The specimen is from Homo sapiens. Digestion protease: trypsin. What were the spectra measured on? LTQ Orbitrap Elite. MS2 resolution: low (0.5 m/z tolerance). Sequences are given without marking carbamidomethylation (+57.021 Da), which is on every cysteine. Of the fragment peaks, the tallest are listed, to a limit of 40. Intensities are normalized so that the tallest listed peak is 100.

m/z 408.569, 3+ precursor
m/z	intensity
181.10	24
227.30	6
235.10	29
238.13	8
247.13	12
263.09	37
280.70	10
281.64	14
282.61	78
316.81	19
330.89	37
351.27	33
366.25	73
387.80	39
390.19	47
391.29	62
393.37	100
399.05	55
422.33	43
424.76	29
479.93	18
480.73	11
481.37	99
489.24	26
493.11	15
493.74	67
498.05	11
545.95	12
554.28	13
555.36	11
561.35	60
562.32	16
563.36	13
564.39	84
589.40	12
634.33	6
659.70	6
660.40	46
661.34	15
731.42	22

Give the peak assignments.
{"y11^2": 481.37, "y6": 564.39, "y6^2": 282.61, "b8^2": 366.25, "b11^2": 493.74, "b6": 561.35, "b7": 660.40, "y4": 422.33, "b2": 263.09, "b7^2": 330.89, "y3": 351.27, "y10^2": 424.76, "a2": 235.10, "b8": 731.42, "b6 isotope": 562.32, "b7 isotope": 661.34, "y12-18^2": 545.95, "y2": 238.13}

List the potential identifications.
DFLAGGVAAAISK(+4)
Match probability: 0.99

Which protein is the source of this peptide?
ADP/ATP translocase 2 (SLC25A5, P05141), residues 11 to 23.

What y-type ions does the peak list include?
y2, y3, y4, y6, y10 and y11.